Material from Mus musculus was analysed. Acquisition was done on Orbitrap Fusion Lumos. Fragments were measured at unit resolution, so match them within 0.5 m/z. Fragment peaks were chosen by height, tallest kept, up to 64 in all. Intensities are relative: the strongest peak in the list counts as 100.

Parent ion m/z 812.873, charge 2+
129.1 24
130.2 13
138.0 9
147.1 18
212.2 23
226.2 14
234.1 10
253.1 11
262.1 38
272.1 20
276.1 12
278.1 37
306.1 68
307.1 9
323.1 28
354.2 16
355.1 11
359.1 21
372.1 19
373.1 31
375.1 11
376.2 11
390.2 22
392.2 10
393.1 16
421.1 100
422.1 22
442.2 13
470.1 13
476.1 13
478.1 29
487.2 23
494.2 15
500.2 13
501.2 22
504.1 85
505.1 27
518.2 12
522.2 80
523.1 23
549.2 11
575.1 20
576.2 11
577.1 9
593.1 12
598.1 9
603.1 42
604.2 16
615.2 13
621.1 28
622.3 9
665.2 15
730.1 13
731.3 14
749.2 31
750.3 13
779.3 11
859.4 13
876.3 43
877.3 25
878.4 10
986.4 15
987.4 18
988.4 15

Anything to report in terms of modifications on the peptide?
Yes, list ammonia loss on the N-terminus.

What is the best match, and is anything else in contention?
[Ammonia-loss]-QGHDTVQPNFQQDK (prob. 0.99)

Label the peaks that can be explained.
mz,ion
421.1,b4
504.1,b5-H2O
522.2,b5
306.1,b3
876.3,y7
603.1,y10²⁺ or b6-H2O
262.1,y2
278.1,a3
749.2,b7
621.1,b6
877.3,y7+i
129.1,y1-H2O
523.1,b5+i
390.2,y3
501.2,y4-NH3
422.1,b4+i
372.1,y3-H2O
147.1,y1
393.1,a4
494.2,a5
665.2,y5
731.3,b7-H2O
500.2,y4-H2O
859.4,y7-NH3
750.3,b7+i
593.1,a6
518.2,y4
779.3,y6
622.3,b6+i

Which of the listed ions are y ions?
y1, y2, y3, y4, y5, y6 and y7.